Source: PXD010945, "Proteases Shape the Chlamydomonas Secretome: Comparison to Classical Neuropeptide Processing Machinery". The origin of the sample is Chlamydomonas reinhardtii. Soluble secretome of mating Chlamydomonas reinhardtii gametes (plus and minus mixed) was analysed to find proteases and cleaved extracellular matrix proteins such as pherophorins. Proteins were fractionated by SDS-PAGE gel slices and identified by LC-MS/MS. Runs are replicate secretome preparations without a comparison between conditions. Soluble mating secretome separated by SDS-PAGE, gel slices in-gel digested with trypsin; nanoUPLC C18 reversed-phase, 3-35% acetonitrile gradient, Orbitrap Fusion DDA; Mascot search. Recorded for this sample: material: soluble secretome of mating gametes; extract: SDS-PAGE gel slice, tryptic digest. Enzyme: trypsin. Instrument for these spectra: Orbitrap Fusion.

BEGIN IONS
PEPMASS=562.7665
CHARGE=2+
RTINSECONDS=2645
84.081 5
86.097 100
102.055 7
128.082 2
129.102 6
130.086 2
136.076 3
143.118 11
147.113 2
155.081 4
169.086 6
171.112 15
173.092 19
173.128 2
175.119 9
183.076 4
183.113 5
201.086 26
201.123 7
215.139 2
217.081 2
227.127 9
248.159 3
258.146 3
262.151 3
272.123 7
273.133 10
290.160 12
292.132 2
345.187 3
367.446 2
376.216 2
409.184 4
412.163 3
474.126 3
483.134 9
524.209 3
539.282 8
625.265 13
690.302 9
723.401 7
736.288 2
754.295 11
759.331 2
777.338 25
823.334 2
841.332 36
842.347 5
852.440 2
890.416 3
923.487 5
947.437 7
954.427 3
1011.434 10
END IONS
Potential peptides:
1) LGLSETDM[Oxidation]SR, 99%
Modifications: oxidation on M8 | Monoisotopic mass: 1123.5179 Da | Precursor error: +0.5 ppm | Share of listed intensity explained: 64% | Cleavages seen: 9 of 9 | Protein's organism: Chlamydomonas reinhardtii | Order taken from the database: none
Annotation:
m/z 86.097: imm L/I
m/z 102.055: imm E
m/z 143.118: a2+
m/z 171.112: b2+
m/z 173.128: int. LS-CO
m/z 175.119: y1+
m/z 183.113: int. LS-H2O
m/z 201.123: int. LS
m/z 217.081: int. SE
m/z 258.146: int. GLS
m/z 262.151: y2+
m/z 345.187: y3-CH4SO+
m/z 409.184: y3+
m/z 412.163: y7-H2O++
m/z 524.209: y4+
m/z 625.265: y5+
m/z 690.302: y6-CH4SO+
m/z 736.288: y6-H2O+
m/z 754.295: y6+
m/z 777.338: y7-CH4SO+
m/z 823.334: y7-H2O+
m/z 841.332: y7+
m/z 890.416: y8-CH4SO+
m/z 947.437: y9-CH4SO+
m/z 954.427: y8+
m/z 1011.434: y9+